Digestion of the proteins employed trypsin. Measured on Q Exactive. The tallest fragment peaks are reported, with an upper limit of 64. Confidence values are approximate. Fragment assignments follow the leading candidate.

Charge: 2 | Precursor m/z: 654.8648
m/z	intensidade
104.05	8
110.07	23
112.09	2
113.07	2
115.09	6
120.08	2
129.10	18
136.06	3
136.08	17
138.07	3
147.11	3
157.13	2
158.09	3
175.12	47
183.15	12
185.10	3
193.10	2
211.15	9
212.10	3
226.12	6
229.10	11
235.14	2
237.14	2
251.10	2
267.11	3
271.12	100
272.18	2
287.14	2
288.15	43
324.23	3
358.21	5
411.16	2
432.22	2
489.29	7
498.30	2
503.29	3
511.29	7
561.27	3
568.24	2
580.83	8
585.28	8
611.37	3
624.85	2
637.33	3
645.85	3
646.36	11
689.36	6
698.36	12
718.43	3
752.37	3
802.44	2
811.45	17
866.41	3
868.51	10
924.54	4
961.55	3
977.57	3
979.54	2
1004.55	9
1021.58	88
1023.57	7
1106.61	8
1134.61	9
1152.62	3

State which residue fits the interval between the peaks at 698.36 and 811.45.
gap=113.09; residue=leucine or isoleucine (L/I); residue mass=113.08

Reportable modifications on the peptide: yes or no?
No, none to report.

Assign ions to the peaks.
b2-NH3+	271.12
y9+	1021.58
y1+	175.12
b2+	288.15
immonium H	110.07
y7+	811.45
y6+	698.36
internal PI-CO	183.15
p-NH3++	646.36
b8+	868.51
y9-NH3+	1004.55
b10+	1134.61
internal PI	211.15
y5+	585.28
immonium M	104.05
y10-NH3++	580.83
y9++	511.29
internal PIL	324.23
y1-NH3+	158.09
b9++	503.29
internal HE	267.11
b5+	611.37
y5-NH3+	568.24
immonium R-NH3	112.09
y2-NH3+	287.14
internal SGHE	411.16

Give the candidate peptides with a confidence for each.
MRPILLSGHER - very high

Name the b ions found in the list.
b2, b5, b8, b9 and b10.

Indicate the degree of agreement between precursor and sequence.
+1.4 ppm, based on a calculated m/z of 654.8639.